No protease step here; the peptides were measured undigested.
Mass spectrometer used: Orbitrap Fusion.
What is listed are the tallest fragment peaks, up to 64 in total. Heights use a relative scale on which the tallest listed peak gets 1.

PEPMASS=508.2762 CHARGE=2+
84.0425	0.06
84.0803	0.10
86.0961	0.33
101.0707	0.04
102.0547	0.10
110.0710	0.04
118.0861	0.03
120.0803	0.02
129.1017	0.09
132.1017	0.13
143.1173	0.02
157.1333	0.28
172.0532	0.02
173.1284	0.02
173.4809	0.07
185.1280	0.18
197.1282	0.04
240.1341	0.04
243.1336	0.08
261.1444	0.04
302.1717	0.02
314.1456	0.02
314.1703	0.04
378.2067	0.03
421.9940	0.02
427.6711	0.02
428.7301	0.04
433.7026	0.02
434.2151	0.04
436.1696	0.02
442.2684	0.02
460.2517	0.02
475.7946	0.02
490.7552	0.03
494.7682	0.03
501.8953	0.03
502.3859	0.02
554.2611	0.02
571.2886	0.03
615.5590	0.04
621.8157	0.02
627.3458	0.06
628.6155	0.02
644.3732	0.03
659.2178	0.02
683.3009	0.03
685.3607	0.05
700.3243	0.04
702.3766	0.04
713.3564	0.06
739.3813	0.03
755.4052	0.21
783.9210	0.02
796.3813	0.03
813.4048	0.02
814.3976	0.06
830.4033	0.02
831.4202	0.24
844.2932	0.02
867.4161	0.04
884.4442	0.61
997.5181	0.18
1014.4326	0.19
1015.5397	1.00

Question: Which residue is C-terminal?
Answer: Leucine or isoleucine, written L/I.

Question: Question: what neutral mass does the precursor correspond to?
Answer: In daltons, 1014.538, from (m/z − 1.00728) × 2.

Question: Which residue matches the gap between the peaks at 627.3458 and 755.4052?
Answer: The gap amounts to 128.0594; the matching residue is glutamine (Q) at residue mass 128.0586.

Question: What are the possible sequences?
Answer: ALEKANQEL
Confidence: 99%
Next best: none found

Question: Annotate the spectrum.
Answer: 1015.5397 is p+, 884.4442 is b8+, 86.0961 is Imm-L/I, 157.1333 is a2+, 831.4202 is y7+, 755.4052 is b7+, 185.1280 is b2+, 132.1017 is y1+, 102.0547 is Imm-E, 84.0803 is Imm-K-NH3, 243.1336 is y2-H2O+, 627.3458 is b6+, 814.3976 is y7-NH3+, 702.3766 is y6+, 434.2151 is b8-NH3++, 261.1444 is y2+, 867.4161 is b8-NH3+, 101.0707 is Imm-Q, 314.1703 is b3+, 378.2067 is b7++, 813.4048 is y7-H2O+, 442.2684 is b4+, 314.1456 is internal-ANQ

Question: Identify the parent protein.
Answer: Phosphoribosylformylglycinamidine synthase (PFAS, O15067), residues 183 to 191.

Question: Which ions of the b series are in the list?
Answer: b2, b3, b4, b6, b7 and b8.